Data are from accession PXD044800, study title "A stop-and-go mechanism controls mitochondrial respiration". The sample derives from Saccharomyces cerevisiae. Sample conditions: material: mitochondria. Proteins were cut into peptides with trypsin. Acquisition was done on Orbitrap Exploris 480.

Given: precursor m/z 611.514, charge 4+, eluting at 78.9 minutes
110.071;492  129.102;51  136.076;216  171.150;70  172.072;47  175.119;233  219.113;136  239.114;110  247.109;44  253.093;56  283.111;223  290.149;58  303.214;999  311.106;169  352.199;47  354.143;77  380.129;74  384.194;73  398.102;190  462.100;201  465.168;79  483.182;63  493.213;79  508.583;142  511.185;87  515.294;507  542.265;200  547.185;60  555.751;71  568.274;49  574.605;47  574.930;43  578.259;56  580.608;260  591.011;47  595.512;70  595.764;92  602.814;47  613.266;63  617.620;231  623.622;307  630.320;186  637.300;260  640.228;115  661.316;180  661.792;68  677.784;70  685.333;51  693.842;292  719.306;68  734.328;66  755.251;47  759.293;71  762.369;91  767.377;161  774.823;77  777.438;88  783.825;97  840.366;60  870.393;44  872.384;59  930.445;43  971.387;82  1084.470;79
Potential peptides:
1. M(+15.99)YC(+47.98)IEDTHLTQNYHDPDKR, highly likely, 90%
Formula: C101H151N29O38S2
Share of listed intensity explained: 74%
Bonds covered: 14 of 18
Source protein: Probable 2-methylcitrate dehydratase (PDH1, Q12428)
Position in protein: 414-432
Organism: Saccharomyces cerevisiae
Order not shown by the fragments: M1-Y2, T10-N12, P16-D17
Peak assignments: 110.071 [H immonium] | 136.076 [Y immonium] | 175.119 [y1] | 239.114 [internal TH] | 247.109 [b2-64] | 253.093 [internal HD] | 283.111 [a2] | 303.214 [y2] | 311.106 [b2] | 352.199 [internal THL] | 354.143 [internal DTH] | 384.194 [y6^2] | 398.102 [b3-64] | 462.100 [b3] | 483.182 [internal EDTH] | 508.583 [y12^3] | 511.185 [b4-64] | 515.294 [y4] | 542.265 [y13^3] | 578.259 [y9-17^2] | 580.608 [y14^3] | 595.512 [p-64^4] | 595.764 [p-64^4+i] | 623.622 [y15^3] | 630.320 [y5] | 637.300 [y10^2] | 640.228 [b5-64] | 661.316 [y16^3] | 685.333 [y11-17^2] | 693.842 [y11^2] | 755.251 [b6-64] | 762.369 [y12^2] | 767.377 [y6] | 930.445 [y7]